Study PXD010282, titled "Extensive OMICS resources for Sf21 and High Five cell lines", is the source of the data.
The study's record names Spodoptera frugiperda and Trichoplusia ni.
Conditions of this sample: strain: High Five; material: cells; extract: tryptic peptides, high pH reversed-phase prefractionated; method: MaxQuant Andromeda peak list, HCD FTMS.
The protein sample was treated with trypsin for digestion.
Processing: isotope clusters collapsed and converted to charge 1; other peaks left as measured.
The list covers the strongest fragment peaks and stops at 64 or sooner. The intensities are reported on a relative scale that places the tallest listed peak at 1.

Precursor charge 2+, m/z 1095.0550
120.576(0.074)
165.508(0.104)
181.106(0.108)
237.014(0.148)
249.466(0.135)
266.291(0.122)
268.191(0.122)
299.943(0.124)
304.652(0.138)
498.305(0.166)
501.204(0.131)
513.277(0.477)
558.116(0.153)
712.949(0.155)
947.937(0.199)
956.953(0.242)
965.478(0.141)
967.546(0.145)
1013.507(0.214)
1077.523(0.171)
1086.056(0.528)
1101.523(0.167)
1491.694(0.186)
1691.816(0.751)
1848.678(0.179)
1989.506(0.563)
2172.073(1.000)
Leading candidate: QRLDQEMTVFQDSLHTLK (0.90)
Mods: none; Formula: C94H153N27O31S; Theoretical neutral mass: 2188.0947 Da; Explained intensity: 43%; Backbone bonds with an ion: 5 of 17; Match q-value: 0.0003; From protein: Prefoldin subunit 5-like (LOC113507712, A0A7E5X235); Protein's organism: Trichoplusia ni; Precursor neutral mass: 2188.095 Da; Residues the ladder does not order: Q1-D4, Q5-V9, F10-D12, S13-L14, H15-T16, L17-K18
Marked peaks: 498.305: y4 | 513.277: b4 | 956.953: b16-NH3²⁺ | 965.478: b16²⁺ | 1013.507: b17-NH3²⁺ | 1086.056: precursor-H2O²⁺ | 1101.523: b9 | 1491.694: b12 | 1691.816: b14